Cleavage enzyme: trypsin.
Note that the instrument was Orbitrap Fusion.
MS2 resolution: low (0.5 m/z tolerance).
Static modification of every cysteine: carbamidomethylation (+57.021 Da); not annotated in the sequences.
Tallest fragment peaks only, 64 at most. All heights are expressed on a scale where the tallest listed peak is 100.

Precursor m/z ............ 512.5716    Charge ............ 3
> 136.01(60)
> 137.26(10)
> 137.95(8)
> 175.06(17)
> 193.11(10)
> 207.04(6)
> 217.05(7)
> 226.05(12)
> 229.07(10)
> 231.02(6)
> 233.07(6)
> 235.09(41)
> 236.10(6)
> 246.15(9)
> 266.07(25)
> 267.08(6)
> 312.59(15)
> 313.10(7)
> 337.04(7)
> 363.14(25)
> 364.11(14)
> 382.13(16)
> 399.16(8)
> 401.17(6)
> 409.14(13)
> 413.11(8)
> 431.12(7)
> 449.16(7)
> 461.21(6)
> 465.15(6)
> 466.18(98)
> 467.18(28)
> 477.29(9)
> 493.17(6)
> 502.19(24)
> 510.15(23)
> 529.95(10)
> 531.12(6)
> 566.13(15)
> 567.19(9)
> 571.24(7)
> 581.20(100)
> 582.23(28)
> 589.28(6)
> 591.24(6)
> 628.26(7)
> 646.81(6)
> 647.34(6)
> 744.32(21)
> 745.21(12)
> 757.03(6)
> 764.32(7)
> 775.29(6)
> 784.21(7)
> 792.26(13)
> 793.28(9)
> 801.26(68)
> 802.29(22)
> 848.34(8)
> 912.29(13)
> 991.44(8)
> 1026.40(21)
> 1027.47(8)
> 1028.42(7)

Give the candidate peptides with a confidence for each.
FPHQPQGYDGYAR (prob. 99%)

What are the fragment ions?
immonium Y = 136.01; y1 = 175.06; a2 = 217.05; y2-17 = 229.07; y2 = 246.15; b3 = 382.13; y7^2+ = 401.17; y3 = 409.14; y4-17 = 449.16; y8^2+ = 465.15; y4 = 466.18; y4 isotope = 467.18; b4-17 = 493.17; b4 = 510.15; y5 = 581.20; y5 isotope = 582.23; b5-18 = 589.28; y6 = 744.32; y6 isotope = 745.21; b7-17 = 775.29; b7 = 792.26; y7 = 801.26; y7 isotope = 802.29; y8-17 = 912.29; y9 = 1026.40; y9 isotope = 1027.47

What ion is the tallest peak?
The m/z 581.20 peak is y5, meaning the last 5 residues (DGYAR), charge 1+.

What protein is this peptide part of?
Tetratricopeptide TPR_2 (Tery_0626, Q118K6), residues 286 to 298.